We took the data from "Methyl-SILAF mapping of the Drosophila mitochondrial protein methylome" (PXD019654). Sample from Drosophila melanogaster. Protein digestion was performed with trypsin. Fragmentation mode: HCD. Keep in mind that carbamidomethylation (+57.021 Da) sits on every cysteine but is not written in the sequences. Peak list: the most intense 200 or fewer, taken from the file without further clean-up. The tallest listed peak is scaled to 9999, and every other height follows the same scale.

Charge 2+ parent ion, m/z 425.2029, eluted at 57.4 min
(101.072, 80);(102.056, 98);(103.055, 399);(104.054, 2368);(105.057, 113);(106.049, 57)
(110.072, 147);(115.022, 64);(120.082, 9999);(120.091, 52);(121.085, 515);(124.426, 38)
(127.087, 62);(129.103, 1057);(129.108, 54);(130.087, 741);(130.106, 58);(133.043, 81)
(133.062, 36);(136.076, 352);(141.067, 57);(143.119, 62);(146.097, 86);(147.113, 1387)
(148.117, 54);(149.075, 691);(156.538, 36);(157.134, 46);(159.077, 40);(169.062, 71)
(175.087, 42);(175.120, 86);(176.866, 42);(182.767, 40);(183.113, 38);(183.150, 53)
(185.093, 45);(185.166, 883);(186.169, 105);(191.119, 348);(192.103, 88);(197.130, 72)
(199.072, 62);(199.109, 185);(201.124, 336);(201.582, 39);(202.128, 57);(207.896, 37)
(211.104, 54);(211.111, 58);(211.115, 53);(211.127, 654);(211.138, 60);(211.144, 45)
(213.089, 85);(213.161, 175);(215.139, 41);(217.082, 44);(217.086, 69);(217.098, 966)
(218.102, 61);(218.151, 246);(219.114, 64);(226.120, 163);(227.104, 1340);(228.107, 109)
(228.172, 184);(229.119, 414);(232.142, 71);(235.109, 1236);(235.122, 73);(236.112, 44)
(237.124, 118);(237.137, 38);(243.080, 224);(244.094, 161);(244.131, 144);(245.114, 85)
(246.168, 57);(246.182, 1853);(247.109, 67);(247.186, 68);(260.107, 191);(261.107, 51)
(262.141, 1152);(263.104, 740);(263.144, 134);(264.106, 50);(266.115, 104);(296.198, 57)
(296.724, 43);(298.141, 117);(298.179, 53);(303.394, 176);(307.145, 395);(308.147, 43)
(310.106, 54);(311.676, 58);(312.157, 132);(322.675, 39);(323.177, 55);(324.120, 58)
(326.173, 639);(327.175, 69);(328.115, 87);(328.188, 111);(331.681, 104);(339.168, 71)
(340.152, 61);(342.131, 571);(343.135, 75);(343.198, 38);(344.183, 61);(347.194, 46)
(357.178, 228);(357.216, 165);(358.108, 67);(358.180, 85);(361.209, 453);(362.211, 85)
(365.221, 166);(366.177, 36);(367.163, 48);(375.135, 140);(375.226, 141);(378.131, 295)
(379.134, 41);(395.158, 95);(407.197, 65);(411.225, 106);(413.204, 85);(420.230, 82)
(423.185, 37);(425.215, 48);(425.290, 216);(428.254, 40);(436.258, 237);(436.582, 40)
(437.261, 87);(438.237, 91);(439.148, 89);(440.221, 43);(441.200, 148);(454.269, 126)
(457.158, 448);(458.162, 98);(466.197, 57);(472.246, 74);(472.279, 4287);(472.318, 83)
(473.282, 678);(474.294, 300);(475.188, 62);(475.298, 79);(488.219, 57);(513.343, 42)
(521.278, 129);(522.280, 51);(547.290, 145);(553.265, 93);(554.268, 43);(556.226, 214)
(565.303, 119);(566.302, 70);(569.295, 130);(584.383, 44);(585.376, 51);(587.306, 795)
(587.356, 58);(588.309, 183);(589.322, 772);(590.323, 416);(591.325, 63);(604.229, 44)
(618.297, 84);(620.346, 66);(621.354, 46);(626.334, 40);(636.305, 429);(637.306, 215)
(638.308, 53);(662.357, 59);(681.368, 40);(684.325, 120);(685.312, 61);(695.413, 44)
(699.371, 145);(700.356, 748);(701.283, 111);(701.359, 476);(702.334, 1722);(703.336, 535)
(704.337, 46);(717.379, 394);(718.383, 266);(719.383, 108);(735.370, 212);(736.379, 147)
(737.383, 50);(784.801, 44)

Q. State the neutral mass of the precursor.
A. First m/z − 1.00728, then × 2: 848.391 Da.

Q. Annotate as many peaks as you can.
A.
* 147.11 = y1
* 246.18 = y2
* 375.23 = y3
* 472.28 = y4
* 587.31 = y5
* 702.33 = y6
* 263.10 = b2
* 378.13 = b3
* 475.19 = b4
* 604.23 = b5
* 129.10 = y1-H2O
* 130.09 = y1-NH3
* 228.17 = y2-H2O
* 357.22 = y3-H2O
* 454.27 = y4-H2O
* 569.30 = y5-H2O
* 684.33 = y6-H2O
* 685.31 = y6-NH3
* 235.11 = a2
* 185.09 = DP-CO internal
* 199.11 = PE-CO internal
* 201.12 = EV-CO internal
* 211.11 = EV-H2O internal
* 213.09 = DP internal
* 227.10 = PE internal
* 229.12 = EV internal
* 324.12 = DPE-H2O internal
* 326.17 = PEV internal
* 328.12 = DDP internal
* 342.13 = DPE internal
* 441.20 = DPEV internal
* 457.16 = DDPE internal
* 102.06 = imm E
* 120.08 = imm F
* 121.09 = imm F isotope
* 130.11 = y1-H2O isotope
* 148.12 = y1 isotope
* 202.13 = EV-CO internal isotope
* 228.11 = PE internal isotope
* 236.11 = a2 isotope
* 247.19 = y2 isotope
* 264.11 = b2 isotope
* 327.18 = PEV internal isotope
* 343.14 = DPE internal isotope
* 379.13 = b3 isotope
* 458.16 = DDPE internal isotope
* 473.28 = y4 isotope
* 588.31 = y5 isotope
* 703.34 = y6 isotope
* 704.34 = y6 2nd isotope

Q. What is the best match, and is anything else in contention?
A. FDDPEVK [90%]

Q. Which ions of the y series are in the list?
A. y1, y2, y3, y4, y5 and y6.

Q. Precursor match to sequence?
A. Error -0.4 ppm vs. calculated m/z 425.2031.